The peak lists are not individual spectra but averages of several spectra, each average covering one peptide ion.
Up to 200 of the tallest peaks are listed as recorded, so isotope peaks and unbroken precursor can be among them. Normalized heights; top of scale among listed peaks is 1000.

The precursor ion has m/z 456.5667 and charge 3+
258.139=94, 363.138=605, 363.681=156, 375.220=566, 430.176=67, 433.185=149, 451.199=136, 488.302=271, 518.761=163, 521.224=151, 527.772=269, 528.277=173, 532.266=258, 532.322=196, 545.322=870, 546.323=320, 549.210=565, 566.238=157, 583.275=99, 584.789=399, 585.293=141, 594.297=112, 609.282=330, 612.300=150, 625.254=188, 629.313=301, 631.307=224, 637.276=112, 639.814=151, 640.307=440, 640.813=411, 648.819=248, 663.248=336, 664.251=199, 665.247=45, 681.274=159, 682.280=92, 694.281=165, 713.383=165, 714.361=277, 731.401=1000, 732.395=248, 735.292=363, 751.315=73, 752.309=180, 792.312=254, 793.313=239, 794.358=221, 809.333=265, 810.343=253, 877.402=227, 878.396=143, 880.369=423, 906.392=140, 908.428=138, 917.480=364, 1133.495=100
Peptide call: AQNHWWGLVEK (confident)
PTMs: none; Formula: C64H90N18O16; Bonds covered: 8 of 10; Order not shown by the fragments: V9-K11
Labelled peaks:
375.220 → y3
488.302 → y4
545.322 → y5
731.401 → y6
917.480 → y7
527.772 → y8++
584.789 → y9++
648.819 → y10++
451.199 → b4
637.276 → b5
880.369 → b7
258.139 → y2-H2O
713.383 → y6-H2O
518.761 → y8-H2O++
639.814 → y10-H2O++
640.307 → y10-NH3++
433.185 → b4-H2O
609.282 → a5
430.176 → internal WWG
566.238 → internal QNHW
528.277 → y8++ isotope
546.323 → y5 isotope
585.293 → y9++ isotope
640.813 → y10-NH3++ isotope
732.395 → y6 isotope

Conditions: The sample originates from Zea mays. The data were collected using CID fragmentation.